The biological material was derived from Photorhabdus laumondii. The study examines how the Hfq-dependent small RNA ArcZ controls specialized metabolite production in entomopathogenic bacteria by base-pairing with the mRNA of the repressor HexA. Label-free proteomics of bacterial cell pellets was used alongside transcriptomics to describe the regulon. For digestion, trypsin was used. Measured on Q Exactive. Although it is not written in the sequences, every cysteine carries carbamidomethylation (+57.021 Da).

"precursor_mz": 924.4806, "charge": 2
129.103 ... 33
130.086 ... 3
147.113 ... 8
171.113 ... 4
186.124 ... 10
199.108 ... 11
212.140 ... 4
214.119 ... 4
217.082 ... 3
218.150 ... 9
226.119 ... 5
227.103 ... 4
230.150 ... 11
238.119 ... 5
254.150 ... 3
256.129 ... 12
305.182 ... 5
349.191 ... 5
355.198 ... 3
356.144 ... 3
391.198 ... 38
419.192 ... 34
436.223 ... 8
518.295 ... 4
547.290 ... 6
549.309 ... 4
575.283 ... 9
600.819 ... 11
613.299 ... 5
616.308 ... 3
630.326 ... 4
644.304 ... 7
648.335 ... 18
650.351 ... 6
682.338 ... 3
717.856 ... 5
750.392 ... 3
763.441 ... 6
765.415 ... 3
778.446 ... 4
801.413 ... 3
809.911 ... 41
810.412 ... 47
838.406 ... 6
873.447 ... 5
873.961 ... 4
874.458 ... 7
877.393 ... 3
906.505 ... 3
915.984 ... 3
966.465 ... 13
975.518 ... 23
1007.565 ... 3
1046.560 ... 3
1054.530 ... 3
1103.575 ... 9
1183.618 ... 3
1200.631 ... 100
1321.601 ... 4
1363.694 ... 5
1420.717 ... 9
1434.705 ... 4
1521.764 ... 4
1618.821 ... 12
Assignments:
y(1)-18 129.103
y(1)-17 130.086
y(1) 147.113
int PT-28 171.113
int PT 199.108
b(2)-18 212.140
y(2) 218.150
int PGA 226.119
b(2) 230.150
int PTG-18 238.119
int PTG 256.129
y(3) 349.191
y(4)-17 419.192
y(4) 436.223
y(5) 549.309
y(12)(2+) 600.819
b(6)-18 630.326
b(6) 648.335
y(6) 650.351
b(15)(2+) 750.392
y(7) 763.441
y(16)(2+) 809.911
y(16)(2+) 13C 810.412
b(9) 873.447
y(17)(2+) 873.961
y(17)(2+) 13C 874.458
y(9) 975.518
y(10) 1046.560
y(11) 1103.575
y(12) 1200.631
y(13) 1363.694
y(14) 1420.717
y(15) 1521.764
y(16) 1618.821
Peptide: TKPTGYPGAPDITLSMAK
Assignment confidence: very high, 99%
Calculated mass: 1846.9499 Da
Error: -1.8 ppm
Intensity explained: 74%
Cleavages seen: 16 of 17
Protein: Pyocin immunity protein (GPY51_13235, A0A6L9JPS9)
Position in protein: 29-46
Organism: Photorhabdus laumondii
Measured neutral mass: 1846.947 Da
Order not shown by the fragments: P10-D11